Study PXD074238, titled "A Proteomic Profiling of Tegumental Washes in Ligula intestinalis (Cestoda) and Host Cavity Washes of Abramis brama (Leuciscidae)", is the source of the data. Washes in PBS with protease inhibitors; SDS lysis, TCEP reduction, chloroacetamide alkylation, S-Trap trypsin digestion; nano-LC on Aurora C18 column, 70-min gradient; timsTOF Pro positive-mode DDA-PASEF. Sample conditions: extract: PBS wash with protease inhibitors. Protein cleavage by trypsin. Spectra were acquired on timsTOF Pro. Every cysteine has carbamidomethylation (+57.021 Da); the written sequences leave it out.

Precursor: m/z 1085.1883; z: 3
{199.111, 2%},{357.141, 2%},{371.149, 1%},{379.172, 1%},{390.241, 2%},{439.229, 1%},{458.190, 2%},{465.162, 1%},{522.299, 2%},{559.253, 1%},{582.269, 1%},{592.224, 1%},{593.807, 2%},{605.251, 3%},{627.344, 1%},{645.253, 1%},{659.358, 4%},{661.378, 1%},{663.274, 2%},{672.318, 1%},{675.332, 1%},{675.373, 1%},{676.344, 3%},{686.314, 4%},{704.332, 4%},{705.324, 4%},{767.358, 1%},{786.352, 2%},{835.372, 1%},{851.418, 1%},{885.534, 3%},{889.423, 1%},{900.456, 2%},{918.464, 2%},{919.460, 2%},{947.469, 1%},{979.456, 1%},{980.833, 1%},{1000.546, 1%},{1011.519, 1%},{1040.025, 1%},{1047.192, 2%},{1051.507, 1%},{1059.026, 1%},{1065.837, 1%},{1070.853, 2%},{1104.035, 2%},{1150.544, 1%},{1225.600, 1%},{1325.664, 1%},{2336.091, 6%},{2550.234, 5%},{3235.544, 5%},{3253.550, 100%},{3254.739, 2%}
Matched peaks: {"522.299": "y4", "659.358": "y5", "885.534": "y7", "1000.546": "y8", "593.807": "y10²⁺", "1104.035": "y19²⁺", "2336.091": "y20", "2550.234": "y22", "1051.507": "y28³⁺", "199.111": "b2", "458.190": "b5", "605.251": "b6", "704.332": "b7", "918.464": "b9", "767.358": "b15²⁺", "686.314": "b7-H2O", "900.456": "b9-H2O", "672.318": "b13-H2O²⁺", "3253.550": "parent", "357.141": "internal-PSGD", "465.162": "internal-YGED"}
Rank 1: TPSGDFVTLEEGKGDLEEYGEDLLHTVFR, probability 0.90
Modifications: none | Mass error: -1.0 ppm | Bonds covered: 13 of 28 | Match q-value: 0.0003 | Order not shown by the fragments: S3-D5, T8-L9, E11-D15, L16-Y19, G20-E21, T26-R29